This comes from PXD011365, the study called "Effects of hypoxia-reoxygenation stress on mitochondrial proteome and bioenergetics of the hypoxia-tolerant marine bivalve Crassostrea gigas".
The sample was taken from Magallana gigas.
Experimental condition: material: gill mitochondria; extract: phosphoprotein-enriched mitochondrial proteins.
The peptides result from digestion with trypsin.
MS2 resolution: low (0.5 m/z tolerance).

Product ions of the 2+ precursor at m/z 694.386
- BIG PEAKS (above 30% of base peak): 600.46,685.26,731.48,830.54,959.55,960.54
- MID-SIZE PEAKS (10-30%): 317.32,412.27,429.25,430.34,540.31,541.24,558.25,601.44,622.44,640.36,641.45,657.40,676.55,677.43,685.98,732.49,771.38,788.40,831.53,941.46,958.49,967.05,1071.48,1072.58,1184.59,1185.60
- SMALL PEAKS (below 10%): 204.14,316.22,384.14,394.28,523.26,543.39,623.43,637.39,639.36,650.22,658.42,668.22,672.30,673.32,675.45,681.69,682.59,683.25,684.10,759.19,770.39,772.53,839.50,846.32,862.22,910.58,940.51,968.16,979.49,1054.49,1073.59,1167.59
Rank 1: SGGNLEVMGLLLGK
How sure: confident, 99%
Elemental formula: C60H106N16O19S; Share of listed intensity explained: 79%; Bond coverage: 10 of 13; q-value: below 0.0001; Order not shown by the fragments: S1-G2, G3-N4, G13-K14
Interpreted peaks: y2+ = 204.14 | b4+ = 316.22 | y3+ = 317.32 | y4-H2O+ or b5-NH3+ = 412.27 | b5+ = 429.25 | y4+ = 430.34 | b6-H2O+ = 540.31 | b6-NH3+ = 541.24 | y5+ = 543.39 | b6+ = 558.25 | y6+ = 600.46 | y6+ M+1 = 601.44 | y12++ = 622.44 | b7-H2O+ = 639.36 | b7-NH3+ = 640.36 | b7-NH3+ M+1 = 641.45 | b7+ = 657.40 | b7+ M+1 = 658.42 | p-H2O++ = 685.26 | y7+ = 731.48 | y7+ M+1 = 732.49 | b8-H2O+ = 770.39 | b8-NH3+ = 771.38 | b8-NH3+ M+1 = 772.53 | b8+ = 788.40 | y8+ = 830.54 | y8+ M+1 = 831.53 | b10-H2O+ = 940.51 | b10-NH3+ = 941.46 | b10+ = 958.49 | y9+ = 959.55 | y9+ M+1 = 960.54 | b11-NH3+ = 1054.49 | b11+ = 1071.48 | y10+ = 1072.58 | y10+ M+1 = 1073.59 | b12-NH3+ = 1167.59 | b12+ = 1184.59 | b12+ M+1 = 1185.60